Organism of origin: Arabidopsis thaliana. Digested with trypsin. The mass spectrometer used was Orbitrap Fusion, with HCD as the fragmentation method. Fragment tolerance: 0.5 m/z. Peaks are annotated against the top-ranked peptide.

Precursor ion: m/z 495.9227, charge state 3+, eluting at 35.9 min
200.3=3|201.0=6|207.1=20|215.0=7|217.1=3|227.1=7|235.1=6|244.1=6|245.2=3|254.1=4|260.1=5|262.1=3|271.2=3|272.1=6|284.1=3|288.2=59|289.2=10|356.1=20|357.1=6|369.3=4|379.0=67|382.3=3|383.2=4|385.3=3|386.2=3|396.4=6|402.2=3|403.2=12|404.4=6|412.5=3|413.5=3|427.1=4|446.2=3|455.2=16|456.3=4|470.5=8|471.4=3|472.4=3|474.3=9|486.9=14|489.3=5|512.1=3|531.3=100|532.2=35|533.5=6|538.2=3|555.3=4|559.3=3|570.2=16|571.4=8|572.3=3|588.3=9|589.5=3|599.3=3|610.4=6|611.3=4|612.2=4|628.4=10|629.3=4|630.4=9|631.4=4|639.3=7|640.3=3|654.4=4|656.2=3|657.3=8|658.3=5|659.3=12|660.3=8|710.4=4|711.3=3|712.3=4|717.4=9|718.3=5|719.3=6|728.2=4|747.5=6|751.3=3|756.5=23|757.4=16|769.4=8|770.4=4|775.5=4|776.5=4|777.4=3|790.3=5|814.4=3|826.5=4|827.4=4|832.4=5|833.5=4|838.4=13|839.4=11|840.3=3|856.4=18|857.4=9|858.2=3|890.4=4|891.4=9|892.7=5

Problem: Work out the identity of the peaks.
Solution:
ion	m/z
y2	288.2
y3	403.2
y4	474.3
y5	531.3
y5 isotope	532.2
b5	555.3
y6	630.4
y6 isotope	631.4
b6	654.4
y7	717.4
y7 isotope	718.3
b7	769.4
b7 isotope	770.4
y8	832.4
b8-H2O	838.4
b8	856.4
b8 isotope	857.4

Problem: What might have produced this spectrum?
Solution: AKPEEVDSVGADLR
Confidence in the match: 99%
Lower-ranked matches: none

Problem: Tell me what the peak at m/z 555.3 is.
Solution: Ion: b5. m/z: 555.3. Corresponds to the first 5 residues (AKPEE), charge 1+.

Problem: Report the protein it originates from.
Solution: TBCC domain-containing protein 1 (AXX17_At3g52470, A0A178VHF8), residues 110 to 123; the same sequence is also encoded elsewhere (other genes: 9).